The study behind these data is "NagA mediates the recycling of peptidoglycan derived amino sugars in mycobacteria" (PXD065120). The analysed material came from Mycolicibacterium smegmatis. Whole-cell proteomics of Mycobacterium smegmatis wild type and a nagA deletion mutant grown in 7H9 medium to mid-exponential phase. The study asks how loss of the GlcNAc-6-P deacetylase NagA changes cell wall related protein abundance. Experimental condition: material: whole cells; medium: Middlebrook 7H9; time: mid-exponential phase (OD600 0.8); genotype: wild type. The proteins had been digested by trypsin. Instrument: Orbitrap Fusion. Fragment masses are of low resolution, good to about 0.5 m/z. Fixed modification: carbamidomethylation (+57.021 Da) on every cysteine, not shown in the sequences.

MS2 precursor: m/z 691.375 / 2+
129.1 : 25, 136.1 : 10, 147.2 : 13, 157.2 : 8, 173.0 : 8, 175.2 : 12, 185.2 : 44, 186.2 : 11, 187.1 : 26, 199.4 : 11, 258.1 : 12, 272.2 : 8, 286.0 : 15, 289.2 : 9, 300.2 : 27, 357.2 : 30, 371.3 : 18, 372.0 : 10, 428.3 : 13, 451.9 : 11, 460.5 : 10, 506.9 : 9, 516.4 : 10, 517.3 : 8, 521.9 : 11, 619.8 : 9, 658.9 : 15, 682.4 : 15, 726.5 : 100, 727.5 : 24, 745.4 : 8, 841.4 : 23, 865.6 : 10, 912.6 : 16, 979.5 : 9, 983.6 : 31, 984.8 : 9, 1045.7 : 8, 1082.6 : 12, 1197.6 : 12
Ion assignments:
m/z 175.2: y1 +R
m/z 516.4: y5
m/z 726.5: y7 +PI
m/z 841.4: y8 +D
m/z 912.6: y9 +A
m/z 983.6: y10 +A
m/z 1082.6: y11 +V
m/z 1197.6: y12 +D
m/z 185.2: b2 +IA
m/z 300.2: b3 +D
m/z 272.2: a3
m/z 371.3: a4
m/z 157.2: a2 or y1-18
m/z 682.4: parent-18^2
m/z 727.5: y7+i
m/z 984.8: y10+i
Likeliest peptide: IADVAADPIGVNAR
Reliability: 99%
Explained intensity: 55%; Cleavages seen: 8 of 13; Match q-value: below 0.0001; From protein: Allophanate hydrolase (atzF, A0QUF4); Location: 349-362; Taxon: Mycolicibacterium smegmatis; Stretches of unproven order: I1-A2, P8-I9, G10-A13